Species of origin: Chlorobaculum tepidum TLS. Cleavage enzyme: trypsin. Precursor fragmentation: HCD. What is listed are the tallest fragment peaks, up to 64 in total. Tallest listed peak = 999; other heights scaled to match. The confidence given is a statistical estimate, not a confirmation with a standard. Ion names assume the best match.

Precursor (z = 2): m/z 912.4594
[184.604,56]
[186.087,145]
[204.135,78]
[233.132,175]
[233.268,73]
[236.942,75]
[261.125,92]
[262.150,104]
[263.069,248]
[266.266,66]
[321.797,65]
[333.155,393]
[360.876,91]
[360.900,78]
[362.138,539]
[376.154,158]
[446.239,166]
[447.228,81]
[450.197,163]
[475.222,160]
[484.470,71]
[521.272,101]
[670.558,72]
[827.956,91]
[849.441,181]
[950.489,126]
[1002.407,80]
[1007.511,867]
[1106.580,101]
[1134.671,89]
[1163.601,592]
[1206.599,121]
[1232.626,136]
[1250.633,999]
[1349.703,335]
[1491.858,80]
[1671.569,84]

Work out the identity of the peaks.
ion	m/z
internal M[Oxidation]L-28	233.132
internal M[Oxidation]L	261.125
y2	262.150
internal DM[Oxidation]	263.069
b3	362.138
internal DM[Oxidation]L	376.154
a4	447.228
b4	475.222
y5	521.272
y9	849.441
y10	950.489
y11	1007.511
y12	1106.580
y13	1163.601
y14-18	1232.626
y14	1250.633
y15	1349.703

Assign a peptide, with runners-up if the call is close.
VDM[Oxidation]LVSGVGTGGTITGTSR (99%)

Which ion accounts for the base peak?
m/z 1250.633 represents y14, namely the last 14 residues (SGVGTGGTITGTSR), charge 1+.